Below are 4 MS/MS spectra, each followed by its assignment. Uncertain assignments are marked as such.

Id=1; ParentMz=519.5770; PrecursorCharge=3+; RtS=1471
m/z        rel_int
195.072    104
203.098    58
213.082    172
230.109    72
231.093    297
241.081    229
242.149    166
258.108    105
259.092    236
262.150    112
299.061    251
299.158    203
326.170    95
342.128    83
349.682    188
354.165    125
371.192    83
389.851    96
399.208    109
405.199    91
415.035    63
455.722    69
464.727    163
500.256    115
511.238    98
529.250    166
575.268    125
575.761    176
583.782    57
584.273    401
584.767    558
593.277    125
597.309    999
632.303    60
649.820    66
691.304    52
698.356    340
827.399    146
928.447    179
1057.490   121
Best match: EEIQETQ(deam)TPTHSR
Probability: 0.99
Molecular formula: C63H101N19O27
Interpreted peaks: 262.15: y2+ | 399.21: y3+ | 500.26: y4+ | 597.31: y5+ | 299.16: y5++ | 698.36: y6+ | 349.68: y6++ | 827.40: y7+ | 928.45: y8+ | 464.73: y8++ | 1057.49: y9+ | 529.25: y9++ | 593.28: y10++ | 649.82: y11++ | 259.09: b2+ | 405.20: y7-H2O++ | 455.72: y8-H2O++ | 584.27: y10-H2O++ | 584.77: y10-NH3++ | 241.08: b2-H2O+ | 354.17: b3-H2O+ | 242.15: int. IQ | 258.11: int. QE | 371.19: int. EIQ

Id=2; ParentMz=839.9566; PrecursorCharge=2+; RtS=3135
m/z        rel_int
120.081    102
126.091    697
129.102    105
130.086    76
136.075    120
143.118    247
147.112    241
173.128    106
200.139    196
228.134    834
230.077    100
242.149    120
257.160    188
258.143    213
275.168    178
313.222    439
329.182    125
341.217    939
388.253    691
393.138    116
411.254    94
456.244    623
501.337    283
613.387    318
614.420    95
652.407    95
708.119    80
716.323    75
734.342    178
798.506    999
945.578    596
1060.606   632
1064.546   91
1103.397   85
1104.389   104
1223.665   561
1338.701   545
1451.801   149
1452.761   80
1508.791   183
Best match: (ac)-KGIDYDFPSLILQK
Probability: 0.95
Molecular formula: C79H123N17O23
Interpreted peaks: 147.11: y1+ | 275.17: y2+ | 388.25: y3+ | 501.34: y4+ | 614.42: y5+ | 798.51: y7+ | 945.58: y8+ | 1060.61: y9+ | 1223.67: y10+ | 1338.70: y11+ | 1451.80: y12+ | 1508.79: y13+ | 228.13: b2+ | 341.22: b3+ | 456.24: b4+ | 734.34: b6+ | 129.10: y1-H2O+ | 130.09: y1-NH3+ | 257.16: y2-H2O+ | 258.14: y2-NH3+ | 716.32: b6-H2O+ | 143.12: a1+ | 200.14: a2+ | 313.22: a3+ | 242.15: int. LQ | 120.08: F immonium | 136.08: Y immonium

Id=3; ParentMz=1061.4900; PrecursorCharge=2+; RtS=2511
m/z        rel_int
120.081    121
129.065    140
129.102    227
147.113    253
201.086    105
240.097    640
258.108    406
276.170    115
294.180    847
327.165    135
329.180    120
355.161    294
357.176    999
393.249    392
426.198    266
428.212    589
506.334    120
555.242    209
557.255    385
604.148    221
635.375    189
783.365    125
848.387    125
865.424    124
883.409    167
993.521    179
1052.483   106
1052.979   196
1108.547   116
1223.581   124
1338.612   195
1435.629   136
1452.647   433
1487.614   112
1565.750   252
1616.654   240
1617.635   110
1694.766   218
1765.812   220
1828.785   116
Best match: (ac)-SQVAELNDDDKDDEIVFK
Probability: 0.99
Molecular formula: C90H140N22O37
Interpreted peaks: 147.11: y1+ | 294.18: y2+ | 393.25: y3+ | 506.33: y4+ | 635.38: y5+ | 865.42: y7+ | 993.52: y8+ | 1108.55: y9+ | 1223.58: y10+ | 1338.61: y11+ | 1452.65: y12+ | 783.37: y13++ | 1694.77: y14+ | 1765.81: y15+ | 883.41: y15++ | 258.11: b2+ | 357.18: b3+ | 428.21: b4+ | 557.26: b5+ | 1487.61: b13+ | 1616.65: b14+ | 1828.79: b16+ | 129.10: y1-H2O+ | 276.17: y2-H2O+ | 1435.63: y12-NH3+ | 240.10: b2-H2O+ | 329.18: a3+ | 1052.48: precursor-H2O++ | 1052.98: precursor-NH3++ | 201.09: int. AE | 120.08: F immonium

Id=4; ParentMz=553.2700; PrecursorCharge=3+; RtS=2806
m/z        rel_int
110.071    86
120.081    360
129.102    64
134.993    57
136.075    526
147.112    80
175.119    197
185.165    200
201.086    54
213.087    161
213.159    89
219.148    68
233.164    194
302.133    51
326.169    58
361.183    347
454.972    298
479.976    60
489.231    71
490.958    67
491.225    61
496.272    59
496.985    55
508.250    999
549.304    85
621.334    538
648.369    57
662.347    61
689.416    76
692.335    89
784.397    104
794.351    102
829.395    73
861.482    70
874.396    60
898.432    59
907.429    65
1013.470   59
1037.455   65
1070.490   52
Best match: IVAETMN(deam)NYLFGER
Probability: 0.80
Could also be: IVAETMNN(deam)YLFGER (0.10)
The peaks do not settle the modification site.
Interpreted peaks (first sequence): 175.12: y1+ | 361.18: y3+ | 508.25: y4+ | 621.33: y5+ | 784.40: y6+ | 898.43: y7+ | 1013.47: y8+ | 213.16: b2+ | 874.40: b8+ | 1037.46: b9+ | 491.23: y4-NH3+ | 496.27: b5-H2O+ | 185.17: a2+ | 829.40: precursor++ | 201.09: int. AE | 302.13: int. AET | 120.08: F immonium | 136.08: Y immonium

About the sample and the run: Sample organism: Homo sapiens. The protease here was trypsin. The experiment used HCD for fragmentation.